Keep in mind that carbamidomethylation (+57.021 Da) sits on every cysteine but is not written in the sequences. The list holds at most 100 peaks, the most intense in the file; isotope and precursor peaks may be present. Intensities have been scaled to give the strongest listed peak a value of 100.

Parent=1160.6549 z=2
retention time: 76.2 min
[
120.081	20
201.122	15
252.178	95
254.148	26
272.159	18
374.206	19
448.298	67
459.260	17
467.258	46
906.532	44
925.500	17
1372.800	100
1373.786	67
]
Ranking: {"LASLFSSLEPQIQPVYVPVPK(+8.01)": "60%"}
Annotation:
252.178 → y2
448.298 → y4
1372.800 → y12
272.159 → b3
254.148 → b3-18
201.122 → internal SL
459.260 → internal PVYV
467.258 → internal PQIQ
120.081 → imm(F)

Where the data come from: The sample comes from Homo sapiens. The sample: strain: HEK293T; material: nuclear extract pull-down; extract: mononucleosome pull-down, in-gel digest; bait: H2AK119ub1 mononucleosome and unmodified H2A mononucleosome mixed. Digest: trypsin. Which instrument and fragmentation? Q Exactive and HCD.